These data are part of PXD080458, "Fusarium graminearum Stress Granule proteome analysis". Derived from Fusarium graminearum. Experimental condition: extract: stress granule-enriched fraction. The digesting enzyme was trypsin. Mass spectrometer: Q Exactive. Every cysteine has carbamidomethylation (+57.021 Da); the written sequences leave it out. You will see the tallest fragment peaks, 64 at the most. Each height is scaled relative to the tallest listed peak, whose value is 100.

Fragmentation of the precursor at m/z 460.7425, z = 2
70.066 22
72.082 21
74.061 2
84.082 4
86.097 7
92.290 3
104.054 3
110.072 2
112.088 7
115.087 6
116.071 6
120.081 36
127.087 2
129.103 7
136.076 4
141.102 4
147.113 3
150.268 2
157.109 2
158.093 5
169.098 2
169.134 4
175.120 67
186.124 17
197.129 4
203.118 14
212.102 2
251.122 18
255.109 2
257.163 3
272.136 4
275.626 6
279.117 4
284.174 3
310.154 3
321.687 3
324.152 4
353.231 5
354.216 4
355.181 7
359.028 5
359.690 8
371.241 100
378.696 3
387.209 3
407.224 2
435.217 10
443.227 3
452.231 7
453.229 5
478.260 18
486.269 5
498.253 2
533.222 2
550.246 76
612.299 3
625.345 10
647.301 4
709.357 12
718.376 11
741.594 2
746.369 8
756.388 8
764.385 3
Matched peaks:
P immonium 70.066
V immonium 72.082
M immonium 104.054
R-NH3 immonium 112.088
F immonium 120.081
y1-H2O 157.109
y1-NH3 158.093
PV-CO internal 169.134
y1 175.120
PV internal 197.129
a2 251.122
y2-NH3 257.163
RD internal 272.136
b4^2 275.626
b2 279.117
y5^2 321.687
b5^2 324.152
y3-H2O 353.231
y3-NH3 354.216
y3 371.241
y6-NH3^2 378.696
y6^2 387.209
a3 407.224
b3 435.217
p-NH3^2 452.231
y4 486.269
b4-NH3 533.222
b4 550.246
y5-NH3 625.345
b5 647.301
a6 718.376
b6 746.369
y6-NH3 756.388
Shortlist: {"FMRDPVR": 0.99}
Modified residues: none | Molecular formula: C40H65N13O10S | Calculated mass: 919.4698 Da | Precursor error: +0.7 ppm | Protein match: ATP-dependent RNA helicase eIF4A (FUG_LOCUS477295, A0A2H3FMM2) | Precursor neutral mass: 919.470 Da